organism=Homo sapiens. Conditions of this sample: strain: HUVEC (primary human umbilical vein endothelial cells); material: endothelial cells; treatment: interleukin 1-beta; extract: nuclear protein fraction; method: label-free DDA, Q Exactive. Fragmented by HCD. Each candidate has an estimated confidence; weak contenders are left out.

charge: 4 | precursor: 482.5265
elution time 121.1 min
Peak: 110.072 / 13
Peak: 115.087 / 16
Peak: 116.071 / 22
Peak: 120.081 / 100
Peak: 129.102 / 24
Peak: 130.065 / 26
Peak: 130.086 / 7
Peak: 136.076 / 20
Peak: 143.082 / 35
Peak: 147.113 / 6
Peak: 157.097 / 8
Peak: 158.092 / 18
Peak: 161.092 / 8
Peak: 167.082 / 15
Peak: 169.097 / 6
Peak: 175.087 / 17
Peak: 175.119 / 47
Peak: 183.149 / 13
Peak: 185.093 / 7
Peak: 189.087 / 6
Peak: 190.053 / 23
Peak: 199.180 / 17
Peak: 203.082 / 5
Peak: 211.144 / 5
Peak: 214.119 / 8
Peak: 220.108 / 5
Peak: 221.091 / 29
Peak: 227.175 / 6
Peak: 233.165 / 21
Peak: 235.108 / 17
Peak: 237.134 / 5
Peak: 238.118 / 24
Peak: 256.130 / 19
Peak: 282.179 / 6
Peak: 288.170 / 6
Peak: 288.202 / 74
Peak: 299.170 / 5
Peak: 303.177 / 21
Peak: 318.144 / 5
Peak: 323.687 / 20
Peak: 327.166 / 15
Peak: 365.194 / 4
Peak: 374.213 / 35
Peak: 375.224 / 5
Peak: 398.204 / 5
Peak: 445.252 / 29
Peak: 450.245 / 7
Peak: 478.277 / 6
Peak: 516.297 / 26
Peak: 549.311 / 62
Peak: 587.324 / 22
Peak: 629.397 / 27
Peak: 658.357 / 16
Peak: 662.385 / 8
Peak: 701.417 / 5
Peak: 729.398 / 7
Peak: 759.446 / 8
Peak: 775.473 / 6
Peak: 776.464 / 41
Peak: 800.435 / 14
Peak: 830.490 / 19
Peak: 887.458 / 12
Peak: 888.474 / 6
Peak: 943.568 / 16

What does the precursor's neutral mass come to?
With 1.00728 as the proton mass, (m/z − 1.00728) × 4 = 1926.077 Da.

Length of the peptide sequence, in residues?
Residue count: 22.

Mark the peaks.
110.072,H immonium
158.092,y1-NH3
175.119,y1
214.119,internal-AAA
237.134,b2
238.118,internal-PSA-H2O
256.130,internal-PSA
282.179,internal-LAP
303.177,y3
323.687,b7++
327.166,internal-PSAA
365.194,b4
374.213,y4
398.204,internal-PSAAA
445.252,y5
478.277,b5
549.311,b6
587.324,y7
658.357,y8
729.398,y9
759.446,b8
800.435,y10
830.490,b9
887.458,y11
943.568,b10

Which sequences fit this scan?
#1 VHGALAPLAIPSAAAAAAAAGR: confident

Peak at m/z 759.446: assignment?
m/z 759.446 is identified as b8, representing the first 8 residues (VHGALAPL), charge 1+.